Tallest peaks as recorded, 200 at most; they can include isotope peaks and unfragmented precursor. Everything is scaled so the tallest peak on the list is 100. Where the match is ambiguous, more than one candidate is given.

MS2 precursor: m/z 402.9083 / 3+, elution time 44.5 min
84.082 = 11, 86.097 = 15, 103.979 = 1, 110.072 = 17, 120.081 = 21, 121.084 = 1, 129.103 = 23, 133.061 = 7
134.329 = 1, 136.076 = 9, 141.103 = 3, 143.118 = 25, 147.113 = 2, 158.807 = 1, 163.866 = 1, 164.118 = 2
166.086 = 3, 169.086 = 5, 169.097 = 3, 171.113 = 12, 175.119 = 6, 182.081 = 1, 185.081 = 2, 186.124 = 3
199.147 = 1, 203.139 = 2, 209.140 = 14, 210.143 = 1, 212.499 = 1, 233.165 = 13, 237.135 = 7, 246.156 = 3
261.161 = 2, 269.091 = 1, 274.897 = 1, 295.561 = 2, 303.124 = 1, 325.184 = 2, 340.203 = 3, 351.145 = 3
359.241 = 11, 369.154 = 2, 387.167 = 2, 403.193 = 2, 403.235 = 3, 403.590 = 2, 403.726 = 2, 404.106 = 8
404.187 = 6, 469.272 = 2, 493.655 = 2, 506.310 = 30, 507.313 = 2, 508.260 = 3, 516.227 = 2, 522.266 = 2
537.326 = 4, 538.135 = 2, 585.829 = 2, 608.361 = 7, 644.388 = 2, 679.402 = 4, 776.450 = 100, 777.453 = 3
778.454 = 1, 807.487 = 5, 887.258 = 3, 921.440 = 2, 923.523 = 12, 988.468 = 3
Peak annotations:
147.113: y1 +K
537.326: y4 +HRP
608.361: y5 +A
679.402: y6 +A
340.203: y6 2+
776.450: y7 +P
923.523: y8 +F
171.113: b2 +AV
129.103: y1-H2O
143.118: a2
141.103: int. PA-CO
169.097: int. PA
233.165: int. LF-CO
261.161: int. LF
84.082: imm K-NH3
86.097: imm L/I
110.072: imm H
120.081: imm F
121.084: imm F isotope
777.453: y7 isotope
778.454: y7 2nd isotope
Peptide call: AVLFPAAHRPK - 99%
Modifications: none
Formula: C57H91N17O12
Mass error: -0.2 ppm
Share of listed intensity explained: 60%
Observed mass: 1205.703 Da
Order not shown by the fragments: A1-V2, H8-P10

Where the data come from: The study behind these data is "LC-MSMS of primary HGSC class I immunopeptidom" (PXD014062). Source species: Homo sapiens. The sample: material: ovarian tumor tissue; clinical group: high-grade serous ovarian carcinoma; extract: MHC class I immunoprecipitated peptides (W6/32). The peptides went into the measurement without being digested by a protease. Acquired on Q Exactive HF.